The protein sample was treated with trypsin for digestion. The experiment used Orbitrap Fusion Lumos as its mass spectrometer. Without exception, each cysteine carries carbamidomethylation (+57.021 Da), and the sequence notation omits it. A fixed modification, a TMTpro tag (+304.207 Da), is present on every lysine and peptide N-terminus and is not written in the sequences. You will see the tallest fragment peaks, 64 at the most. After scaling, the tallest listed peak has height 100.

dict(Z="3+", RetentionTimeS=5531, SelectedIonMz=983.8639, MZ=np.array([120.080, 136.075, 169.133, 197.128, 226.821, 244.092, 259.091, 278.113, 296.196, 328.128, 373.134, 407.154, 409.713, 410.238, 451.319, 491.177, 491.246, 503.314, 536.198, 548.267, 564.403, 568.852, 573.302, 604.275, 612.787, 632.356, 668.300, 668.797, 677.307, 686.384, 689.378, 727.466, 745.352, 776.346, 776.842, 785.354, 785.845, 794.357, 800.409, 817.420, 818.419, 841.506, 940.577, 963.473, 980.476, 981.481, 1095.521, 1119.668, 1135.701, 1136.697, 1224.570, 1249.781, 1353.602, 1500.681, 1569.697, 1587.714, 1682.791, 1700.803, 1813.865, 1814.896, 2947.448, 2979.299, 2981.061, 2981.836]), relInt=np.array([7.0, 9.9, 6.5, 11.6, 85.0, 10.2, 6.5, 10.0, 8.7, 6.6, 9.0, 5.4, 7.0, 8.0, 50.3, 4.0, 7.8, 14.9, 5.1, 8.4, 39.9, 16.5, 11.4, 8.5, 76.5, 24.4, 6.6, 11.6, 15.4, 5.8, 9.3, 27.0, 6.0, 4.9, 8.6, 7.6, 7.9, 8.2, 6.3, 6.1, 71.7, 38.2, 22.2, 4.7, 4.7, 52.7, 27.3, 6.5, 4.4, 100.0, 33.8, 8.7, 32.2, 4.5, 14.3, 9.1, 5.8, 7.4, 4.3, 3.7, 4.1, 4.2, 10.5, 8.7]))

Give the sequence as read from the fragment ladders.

The neutral mass is 2948.570 Da for the 3+ precursor at m/z 983.8639.

y ladder (C-terminus first), start = water + proton (19.018):
y1 451.319: +432.301 = K(+304.21)
y2 564.403: +113.084 = L/I
y3 727.466: +163.063 = Y
y4 841.506: +114.040 = N
y5 940.577: +99.071 = V
y7 1136.697: +196.120 = a gap, perhaps P + V
y8 1249.781: +113.084 = L/I
Gap between the last y ion and the whole peptide (MH+): 1699.80 = a stretch of undetermined residues

b ions read from the N-terminal end; the starting point is a proton (1.007):
b2 503.314: +502.307 = a gap, perhaps P + T, after taking off the terminal +304.21
b3 632.356: +129.042 = E
b4 689.378: +57.022 = G
b5 818.419: +129.041 = E
b6 981.481: +163.062 = Y
b7 1095.521: +114.040 = N
b8 1224.570: +129.049 = E
b9 1353.602: +129.032 = E
b10 1500.681: +147.079 = F
b11 1587.714: +87.033 = S
b12 1700.803: +113.089 = L/I

The steps fix [502.307 Da]EGEYNEEFSLL[196.120 Da]VNYLK, where a mass stands for residues that they leave open. Any L could be I.

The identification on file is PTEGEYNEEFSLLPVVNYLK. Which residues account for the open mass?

502.307 Da is [+304.2071]-PT, whose residues add up to 502.308.
196.120 Da is PV, whose residues add up to 196.121.
Whole peptide: calculated 2948.567 Da, measured 2948.570.

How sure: 99%
What each peak is: immonium F (120.080) | immonium Y (136.075) | internal PV-CO (169.133) | internal PV (197.128) | internal NE (244.092) | internal EE (259.091) | internal YN (278.113) | internal PVV (296.196) | internal NEE (373.134) | internal EYN (407.154) | internal PVVN (410.238) | y1 (451.319) | b2 (503.314) | internal EYNE (536.198) | y2 (564.403) | y7²⁺ (568.852) | internal PVVNY (573.302) | b3 (632.356) | internal PVVNYL (686.384) | b4 (689.378) | y3 (727.466) | b5-H2O (800.409) | b5 (818.419) | y4 (841.506) | y5 (940.577) | b6-H2O (963.473) | b6 (981.481) | b7 (1095.521) | y7-NH3 (1119.668) | y7 (1136.697) | b8 (1224.570) | y8 (1249.781) | b9 (1353.602) | b10 (1500.681) | b11-H2O (1569.697) | b11 (1587.714) | b12-H2O (1682.791) | b12 (1700.803) | b13 (1813.865)